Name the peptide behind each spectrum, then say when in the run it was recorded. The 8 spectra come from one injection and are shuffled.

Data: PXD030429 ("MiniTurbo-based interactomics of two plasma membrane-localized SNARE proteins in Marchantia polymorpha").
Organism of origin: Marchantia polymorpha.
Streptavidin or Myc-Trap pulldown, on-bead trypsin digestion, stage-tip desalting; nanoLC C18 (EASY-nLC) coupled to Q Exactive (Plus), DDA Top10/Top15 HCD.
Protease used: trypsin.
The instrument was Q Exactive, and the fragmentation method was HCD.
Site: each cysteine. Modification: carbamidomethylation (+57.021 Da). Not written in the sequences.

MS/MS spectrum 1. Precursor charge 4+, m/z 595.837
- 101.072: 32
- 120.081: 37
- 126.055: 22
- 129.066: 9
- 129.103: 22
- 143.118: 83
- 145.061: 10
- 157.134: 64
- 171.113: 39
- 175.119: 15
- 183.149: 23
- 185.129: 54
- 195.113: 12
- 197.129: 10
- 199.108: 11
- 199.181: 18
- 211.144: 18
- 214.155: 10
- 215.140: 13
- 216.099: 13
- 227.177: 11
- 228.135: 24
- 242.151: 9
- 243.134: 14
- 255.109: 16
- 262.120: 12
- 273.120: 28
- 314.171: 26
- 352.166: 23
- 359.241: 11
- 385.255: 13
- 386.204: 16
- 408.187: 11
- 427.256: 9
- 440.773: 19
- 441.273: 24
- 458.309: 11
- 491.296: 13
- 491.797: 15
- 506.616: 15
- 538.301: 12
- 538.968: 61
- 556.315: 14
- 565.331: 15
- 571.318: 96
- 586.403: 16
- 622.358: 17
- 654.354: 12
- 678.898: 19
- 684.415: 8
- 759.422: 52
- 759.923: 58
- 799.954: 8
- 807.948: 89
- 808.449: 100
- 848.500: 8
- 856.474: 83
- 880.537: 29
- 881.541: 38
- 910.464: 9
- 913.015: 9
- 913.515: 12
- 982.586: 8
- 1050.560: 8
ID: GLGSQILPPPIEKSDFDKVIAR
Confidence in the match: 99%
Peak identities:
* 175.119 = y1 +R
* 359.241 = y3 +IA
* 458.309 = y4 +V
* 586.403 = y5 +K
* 848.500 = y7 +FD
* 1050.560 = y9 +SD
* 654.354 = y11^2+ +EK
* 759.422 = y13^2+ +PI
* 506.616 = y13^3+
* 807.948 = y14^2+ +P
* 538.968 = y14^3+
* 856.474 = y15^2+ +P
* 571.318 = y15^3+
* 913.015 = y16^2+ +L
* 171.113 = b2 +GL
* 228.135 = b3 +G
* 556.315 = b6 +SQI
* 538.301 = b6-H2O
* 143.118 = a2
* 145.061 = int(GS)
* 157.134 = int(IA-CO)
* 183.149 = int(LP-CO)
* 185.129 = int(IA)
* 195.113 = int(PP)
* 199.181 = int(IL-CO)
* 211.144 = int(LP)
* 214.155 = int(QI-CO)
* 215.140 = int(IE-CO)
* 216.099 = int(SQ)
* 227.177 = int(IL)
* 242.151 = int(QI)
* 243.134 = int(IE)
* 255.109 = int(GSQ-H2O)
* 273.120 = int(GSQ)
* 386.204 = int(LGSQ)
* 101.072 = imm. Q
* 120.081 = imm. F
* 759.923 = y13^2+ M+1
* 808.449 = y14^2+ M+1
* 913.515 = y16^2+ M+1
Recorded at 100.8 min

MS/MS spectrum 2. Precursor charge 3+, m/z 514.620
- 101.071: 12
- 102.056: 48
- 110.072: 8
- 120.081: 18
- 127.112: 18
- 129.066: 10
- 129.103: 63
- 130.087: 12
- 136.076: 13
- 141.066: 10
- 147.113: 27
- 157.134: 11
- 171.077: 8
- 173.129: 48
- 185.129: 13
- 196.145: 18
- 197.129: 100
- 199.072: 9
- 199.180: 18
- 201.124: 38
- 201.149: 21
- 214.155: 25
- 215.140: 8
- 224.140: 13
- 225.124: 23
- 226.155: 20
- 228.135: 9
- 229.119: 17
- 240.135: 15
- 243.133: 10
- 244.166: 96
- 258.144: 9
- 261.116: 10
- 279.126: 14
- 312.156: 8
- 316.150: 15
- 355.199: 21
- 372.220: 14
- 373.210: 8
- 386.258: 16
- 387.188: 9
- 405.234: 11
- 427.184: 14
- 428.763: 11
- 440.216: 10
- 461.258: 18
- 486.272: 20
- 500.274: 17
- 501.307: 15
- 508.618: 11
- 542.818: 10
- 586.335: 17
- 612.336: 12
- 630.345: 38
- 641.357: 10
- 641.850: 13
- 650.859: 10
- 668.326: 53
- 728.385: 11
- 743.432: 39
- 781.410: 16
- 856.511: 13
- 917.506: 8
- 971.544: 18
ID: QLESIDIIEKEPK
Confidence in the match: 99%
Peak identities:
* 147.113 = y1 +K
* 244.166 = y2 +P
* 373.210 = y3 +E
* 501.307 = y4 +K
* 630.345 = y5 +E
* 743.432 = y6 +I
* 372.220 = y6^2+
* 856.511 = y7 +I
* 428.763 = y7^2+
* 971.544 = y8 +D
* 486.272 = y8^2+
* 542.818 = y9^2+ +I
* 586.335 = y10^2+ +S
* 650.859 = y11^2+ +E
* 129.103 = y1-H2O
* 130.087 = y1-NH3
* 226.155 = y2-H2O
* 355.199 = y3-H2O
* 612.336 = y5-H2O
* 641.850 = y11-H2O^2+
* 224.140 = b2-H2O
* 225.124 = b2-NH3
* 440.216 = b4-H2O
* 668.326 = b6-H2O
* 781.410 = b7-H2O
* 101.071 = a1
* 214.155 = a2
* 508.618 = p-H2O^3+
* 173.129 = int(SI-CO)
* 201.124 = int(SI)
* 215.140 = int(LE-CO)
* 229.119 = int(ID)
* 240.135 = int(EK-H2O)
* 243.133 = int(LE)
* 258.144 = int(EK)
* 316.150 = int(SID)
* 387.188 = int(EKE)
* 500.274 = int(IEKE)
* 102.056 = imm. E
Recorded at 97.5 min

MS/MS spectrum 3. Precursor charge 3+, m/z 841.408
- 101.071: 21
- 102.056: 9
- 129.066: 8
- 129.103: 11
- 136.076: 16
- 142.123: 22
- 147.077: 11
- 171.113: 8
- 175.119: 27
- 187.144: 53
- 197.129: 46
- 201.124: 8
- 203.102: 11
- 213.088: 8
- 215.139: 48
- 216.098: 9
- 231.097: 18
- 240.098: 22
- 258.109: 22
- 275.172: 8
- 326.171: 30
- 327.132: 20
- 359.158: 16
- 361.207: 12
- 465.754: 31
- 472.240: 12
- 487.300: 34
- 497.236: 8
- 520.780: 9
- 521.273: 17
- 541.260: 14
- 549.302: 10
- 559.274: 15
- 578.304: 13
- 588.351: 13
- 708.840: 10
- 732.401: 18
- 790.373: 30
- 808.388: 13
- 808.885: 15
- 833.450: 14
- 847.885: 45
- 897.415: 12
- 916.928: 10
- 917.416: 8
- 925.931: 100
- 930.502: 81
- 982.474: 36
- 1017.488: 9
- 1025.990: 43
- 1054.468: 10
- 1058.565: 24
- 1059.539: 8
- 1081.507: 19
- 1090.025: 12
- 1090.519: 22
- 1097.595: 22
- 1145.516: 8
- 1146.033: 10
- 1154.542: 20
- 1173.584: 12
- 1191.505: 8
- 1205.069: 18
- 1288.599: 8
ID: ITEQSLGVDYQDDQPTGSTPSKR
Confidence in the match: 99%
Peak identities:
* 175.119 = y1 +R
* 487.300 = y4 +PSK
* 588.351 = y5 +T
* 732.401 = y7 +GS
* 833.450 = y8 +T
* 930.502 = y9 +P
* 465.754 = y9^2+
* 1058.565 = y10 +Q
* 1173.584 = y11 +D
* 708.840 = y13^2+ +QD
* 790.373 = y14^2+ +Y
* 847.885 = y15^2+ +D
* 897.415 = y16^2+ +V
* 925.931 = y17^2+ +G
* 982.474 = y18^2+ +L
* 1025.990 = y19^2+ +S
* 1090.025 = y20^2+ +Q
* 1154.542 = y21^2+ +E
* 1205.069 = y22^2+ +T
* 215.139 = b2 +IT
* 472.240 = b4 +EQ
* 559.274 = b5 +S
* 520.780 = y10-H2O^2+
* 521.273 = y10-NH3^2+
* 916.928 = y17-H2O^2+
* 917.416 = y17-NH3^2+
* 1081.507 = y20-NH3^2+
* 1146.033 = y21-NH3^2+
* 197.129 = b2-H2O
* 326.171 = b3-H2O
* 541.260 = b5-H2O
* 187.144 = a2
* 171.113 = int(LG)
* 201.124 = int(SL)
* 203.102 = int(TE-CO)
* 213.088 = int(TE-H2O)
* 216.098 = int(QS)
* 231.097 = int(TE)
* 240.098 = int(EQ-H2O)
* 258.109 = int(EQ)
* 359.158 = int(TEQ)
* 101.071 = imm. Q
* 102.056 = imm. E
* 136.076 = imm. Y
* 1090.519 = y20^2+ M+1
Recorded at 92.6 min

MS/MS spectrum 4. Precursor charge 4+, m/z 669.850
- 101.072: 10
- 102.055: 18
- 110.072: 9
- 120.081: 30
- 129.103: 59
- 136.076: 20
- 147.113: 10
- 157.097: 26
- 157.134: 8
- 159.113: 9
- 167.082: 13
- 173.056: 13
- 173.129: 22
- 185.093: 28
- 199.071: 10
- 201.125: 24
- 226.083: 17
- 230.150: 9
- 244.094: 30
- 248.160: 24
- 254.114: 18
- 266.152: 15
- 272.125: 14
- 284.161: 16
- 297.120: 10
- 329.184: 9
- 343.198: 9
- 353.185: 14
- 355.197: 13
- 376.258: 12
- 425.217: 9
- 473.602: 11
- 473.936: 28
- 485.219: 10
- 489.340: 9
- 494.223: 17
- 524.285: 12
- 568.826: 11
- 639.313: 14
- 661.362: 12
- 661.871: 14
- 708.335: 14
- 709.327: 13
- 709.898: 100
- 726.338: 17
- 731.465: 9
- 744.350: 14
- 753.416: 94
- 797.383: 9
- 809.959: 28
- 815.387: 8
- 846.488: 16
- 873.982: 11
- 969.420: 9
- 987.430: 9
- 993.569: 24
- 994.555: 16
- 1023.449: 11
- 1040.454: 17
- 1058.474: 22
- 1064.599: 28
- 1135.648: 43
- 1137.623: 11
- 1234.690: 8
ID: ENAKVDSADGAISPSVAAFDELLKTK
Confidence in the match: 99%
Peak identities:
* 147.113 = y1 +K
* 248.160 = y2 +T
* 376.258 = y3 +K
* 489.340 = y4 +L
* 731.465 = y6 +EL
* 846.488 = y7 +D
* 993.569 = y8 +F
* 1064.599 = y9 +A
* 1135.648 = y10 +A
* 1234.690 = y11 +V
* 661.362 = y12^2+ +S
* 709.898 = y13^2+ +P
* 473.602 = y13^3+
* 753.416 = y14^2+ +S
* 809.959 = y15^2+ +I
* 873.982 = y17^2+ +GA
* 244.094 = b2 +EN
* 744.350 = b7
* 815.387 = b8 +A
* 987.430 = b10 +DG
* 494.223 = b10^2+
* 1058.474 = b11 +A
* 129.103 = y1-H2O
* 230.150 = y2-H2O
* 226.083 = b2-H2O
* 297.120 = b3-H2O
* 425.217 = b4-H2O
* 524.285 = b5-H2O
* 639.313 = b6-H2O
* 726.338 = b7-H2O
* 797.383 = b8-H2O
* 969.420 = b10-H2O
* 485.219 = b10-H2O^2+
* 1040.454 = b11-H2O
* 102.055 = a1
* 157.097 = int(SP-CO)
* 167.082 = int(SP-H2O)
* 173.056 = int(DG)
* 173.129 = int(IS-CO)
* 185.093 = int(SP)
* 201.125 = int(IS)
* 254.114 = int(SPS-H2O)
* 266.152 = int(PSV-H2O)
* 272.125 = int(SPS)
* 284.161 = int(PSV)
* 329.184 = int(GAIS)
* 343.198 = int(KVD)
* 355.197 = int(PSVA)
* 120.081 = imm. F
Recorded at 101.1 min

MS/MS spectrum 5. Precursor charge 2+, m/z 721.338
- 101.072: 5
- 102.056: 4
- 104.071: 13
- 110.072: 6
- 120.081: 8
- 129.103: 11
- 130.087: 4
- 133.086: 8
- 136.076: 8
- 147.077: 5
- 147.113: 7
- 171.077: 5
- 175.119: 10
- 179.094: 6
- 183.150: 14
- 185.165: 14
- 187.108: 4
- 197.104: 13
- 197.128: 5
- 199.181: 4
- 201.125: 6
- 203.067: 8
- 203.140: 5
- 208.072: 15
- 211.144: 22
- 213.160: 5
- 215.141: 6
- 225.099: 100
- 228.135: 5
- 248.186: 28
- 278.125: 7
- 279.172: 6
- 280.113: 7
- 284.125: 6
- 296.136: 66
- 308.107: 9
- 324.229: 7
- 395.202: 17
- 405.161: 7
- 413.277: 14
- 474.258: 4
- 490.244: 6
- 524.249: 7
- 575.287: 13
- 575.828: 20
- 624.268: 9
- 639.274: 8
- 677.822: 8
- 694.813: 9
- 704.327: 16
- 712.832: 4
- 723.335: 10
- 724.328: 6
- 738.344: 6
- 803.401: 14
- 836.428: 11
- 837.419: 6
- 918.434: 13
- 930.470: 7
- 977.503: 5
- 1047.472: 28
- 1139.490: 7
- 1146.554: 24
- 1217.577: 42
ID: SHAVEDVEGSAGQR
Confidence in the match: 99%
Peak identities:
* 175.119 = y1 +R
* 575.287 = y6
* 704.327 = y7 +E
* 803.401 = y8 +V
* 918.434 = y9 +D
* 1047.472 = y10 +E
* 1217.577 = y12 +AV
* 677.822 = y13^2+ +H
* 225.099 = b2 +SH
* 296.136 = b3 +A
* 395.202 = b4 +V
* 524.249 = b5 +E
* 639.274 = b6 +D
* 738.344 = b7 +V
* 1139.490 = b12
* 278.125 = b3-H2O
* 197.104 = a2
* 101.072 = imm. Q
* 102.056 = imm. E
* 110.072 = imm. H
Recorded at 87.2 min

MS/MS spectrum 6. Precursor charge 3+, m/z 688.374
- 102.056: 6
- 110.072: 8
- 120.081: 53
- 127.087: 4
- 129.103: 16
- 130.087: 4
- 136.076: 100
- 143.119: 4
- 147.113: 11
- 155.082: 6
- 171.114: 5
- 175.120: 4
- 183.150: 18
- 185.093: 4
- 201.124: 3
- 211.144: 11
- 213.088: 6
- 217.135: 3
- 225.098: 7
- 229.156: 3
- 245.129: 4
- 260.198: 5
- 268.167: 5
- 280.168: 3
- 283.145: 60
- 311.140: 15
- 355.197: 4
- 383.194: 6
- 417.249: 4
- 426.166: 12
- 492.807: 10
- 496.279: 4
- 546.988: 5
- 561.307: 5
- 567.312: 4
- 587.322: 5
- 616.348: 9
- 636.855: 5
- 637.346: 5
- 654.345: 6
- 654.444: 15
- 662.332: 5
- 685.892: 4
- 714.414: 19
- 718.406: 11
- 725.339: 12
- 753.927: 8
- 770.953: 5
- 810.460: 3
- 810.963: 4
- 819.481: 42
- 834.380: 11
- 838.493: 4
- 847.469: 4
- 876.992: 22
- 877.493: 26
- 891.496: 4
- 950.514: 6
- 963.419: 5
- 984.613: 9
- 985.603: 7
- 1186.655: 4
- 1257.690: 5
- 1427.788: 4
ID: YFDPLGLASDPEKKEILK
Confidence in the match: 99%
Peak identities:
* 147.113 = y1 +K
* 260.198 = y2 +L
* 984.613 = y8
* 492.807 = y8^2+
* 1186.655 = y10 +SD
* 1257.690 = y11 +A
* 685.892 = y12^2+ +L
* 1427.788 = y13 +G
* 714.414 = y13^2+
* 770.953 = y14^2+ +L
* 819.481 = y15^2+ +P
* 876.992 = y16^2+ +D
* 950.514 = y17^2+ +F
* 311.140 = b2 +YF
* 426.166 = b3 +D
* 129.103 = y1-H2O
* 130.087 = y1-NH3
* 810.460 = y15-H2O^2+
* 810.963 = y15-NH3^2+
* 283.145 = a2
* 143.119 = int(LG-CO)
* 171.114 = int(LG)
* 183.150 = int(PL-CO)
* 185.093 = int(DP-CO)
* 211.144 = int(PL)
* 213.088 = int(DP)
* 268.167 = int(PLG)
* 355.197 = int(PEK)
* 383.194 = int(DPLG)
* 102.056 = imm. E
* 120.081 = imm. F
* 136.076 = imm. Y
* 877.493 = y16^2+ M+1
Recorded at 101.0 min

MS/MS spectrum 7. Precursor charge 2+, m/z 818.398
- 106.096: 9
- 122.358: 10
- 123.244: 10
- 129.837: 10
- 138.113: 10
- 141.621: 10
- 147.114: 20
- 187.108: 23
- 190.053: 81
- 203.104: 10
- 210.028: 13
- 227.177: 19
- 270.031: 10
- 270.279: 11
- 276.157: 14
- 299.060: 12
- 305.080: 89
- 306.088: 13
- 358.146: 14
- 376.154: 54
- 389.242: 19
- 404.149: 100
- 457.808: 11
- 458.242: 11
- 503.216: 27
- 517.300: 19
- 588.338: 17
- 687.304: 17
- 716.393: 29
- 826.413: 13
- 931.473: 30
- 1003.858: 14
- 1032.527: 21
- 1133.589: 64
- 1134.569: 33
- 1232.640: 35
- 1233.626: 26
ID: (ac)-M(ox)DVVTTSQGAAGAIEK
Confidence in the match: 99%
Peak identities:
* 147.114 = y1 +K
* 276.157 = y2 +E
* 389.242 = y3 +I
* 517.300 = y5 +GA
* 588.338 = y6 +A
* 716.393 = y8 +GA
* 931.473 = y10 +SQ
* 1032.527 = y11 +T
* 1133.589 = y12 +T
* 1232.640 = y13 +V
* 190.053 = b1 +(ac)-M(ox)
* 305.080 = b2 +D
* 404.149 = b3 +V
* 503.216 = b4 +V
* 687.304 = b6-H2O
* 376.154 = a3
* 203.104 = int(TT)
Recorded at 68.8 min

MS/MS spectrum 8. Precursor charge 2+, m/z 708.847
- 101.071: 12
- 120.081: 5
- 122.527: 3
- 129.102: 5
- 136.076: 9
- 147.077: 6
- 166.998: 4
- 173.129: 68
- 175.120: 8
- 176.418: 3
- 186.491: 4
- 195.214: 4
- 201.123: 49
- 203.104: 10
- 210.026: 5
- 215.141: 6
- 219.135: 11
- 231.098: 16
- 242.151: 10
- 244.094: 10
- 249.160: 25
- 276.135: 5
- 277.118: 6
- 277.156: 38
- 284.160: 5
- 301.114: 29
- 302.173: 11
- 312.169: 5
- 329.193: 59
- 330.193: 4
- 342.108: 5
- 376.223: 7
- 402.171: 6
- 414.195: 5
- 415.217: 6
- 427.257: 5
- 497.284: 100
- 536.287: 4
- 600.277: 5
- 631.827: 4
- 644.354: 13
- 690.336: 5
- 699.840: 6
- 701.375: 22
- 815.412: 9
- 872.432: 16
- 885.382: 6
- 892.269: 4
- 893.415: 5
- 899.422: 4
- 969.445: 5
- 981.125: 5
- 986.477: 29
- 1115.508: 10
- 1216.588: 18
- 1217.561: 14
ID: TVTENGNGFPAPGR
Confidence in the match: 99%
Peak identities:
* 175.120 = y1 +R
* 329.193 = y3 +PG
* 497.284 = y5 +PA
* 644.354 = y6 +F
* 701.375 = y7 +G
* 815.412 = y8 +N
* 872.432 = y9 +G
* 986.477 = y10 +N
* 1115.508 = y11 +E
* 1216.588 = y12 +T
* 201.123 = b2 +TV
* 302.173 = b3 +T
* 312.169 = y3-NH3
* 969.445 = y10-NH3
* 600.277 = y12-NH3^2+
* 284.160 = b3-H2O
* 173.129 = a2
* 699.840 = p-H2O^2+
* 203.104 = int(TE-CO)
* 231.098 = int(TE)
* 244.094 = int(EN)
* 301.114 = int(ENG)
* 120.081 = imm. F
Recorded at 76.8 min